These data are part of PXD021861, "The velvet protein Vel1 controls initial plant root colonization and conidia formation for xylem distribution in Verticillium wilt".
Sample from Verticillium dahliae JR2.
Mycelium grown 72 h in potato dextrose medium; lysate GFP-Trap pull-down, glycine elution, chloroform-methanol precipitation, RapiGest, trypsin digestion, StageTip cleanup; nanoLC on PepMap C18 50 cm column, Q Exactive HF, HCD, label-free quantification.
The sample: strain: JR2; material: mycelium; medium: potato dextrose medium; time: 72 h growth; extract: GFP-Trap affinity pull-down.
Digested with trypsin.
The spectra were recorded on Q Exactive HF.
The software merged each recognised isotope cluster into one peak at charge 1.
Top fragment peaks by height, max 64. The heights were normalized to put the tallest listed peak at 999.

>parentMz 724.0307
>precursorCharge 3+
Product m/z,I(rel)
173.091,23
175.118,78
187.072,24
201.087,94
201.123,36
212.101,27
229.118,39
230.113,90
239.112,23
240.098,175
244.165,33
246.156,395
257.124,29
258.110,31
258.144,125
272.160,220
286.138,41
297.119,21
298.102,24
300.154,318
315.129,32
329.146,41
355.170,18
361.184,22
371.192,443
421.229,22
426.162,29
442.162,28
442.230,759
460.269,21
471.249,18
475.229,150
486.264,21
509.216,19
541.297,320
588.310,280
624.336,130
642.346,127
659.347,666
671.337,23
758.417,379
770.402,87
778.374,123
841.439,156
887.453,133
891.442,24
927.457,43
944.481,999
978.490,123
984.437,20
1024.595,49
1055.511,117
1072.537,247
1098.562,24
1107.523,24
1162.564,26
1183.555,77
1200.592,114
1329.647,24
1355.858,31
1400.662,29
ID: (cam)-LEAAVTQAEQQGEVALNDAR (confidence 75%)
Annotation: 173.091 int EA-CO, 175.118 y1, 187.072 int GE, 201.087 int EA, 201.123 int VT, 212.101 int TQ-H2O, 229.118 int EV, 230.113 int TQ, 240.098 int EQ-H2O, 246.156 y2, 257.124 int QQ, 258.110 int EQ, 272.160 a2, 286.138 int GEV, 297.119 int QGE-H2O, 300.154 b2, 315.129 int QGE, 329.146 int QAE, 361.184 y3, 371.192 b3, 442.230 b4, 475.229 y4, 541.297 b5, 588.310 y5, 624.336 b6-H2O, 642.346 b6, 659.347 y6, 758.417 y7, 770.402 b7, 841.439 b8, 887.453 y8, 891.442 y17-H2O++, 927.457 y9-NH3, 944.481 y9, 1055.511 y10-NH3, 1072.537 y10, 1183.555 y11-NH3, 1200.592 y11, 1329.647 y12, 1400.662 y13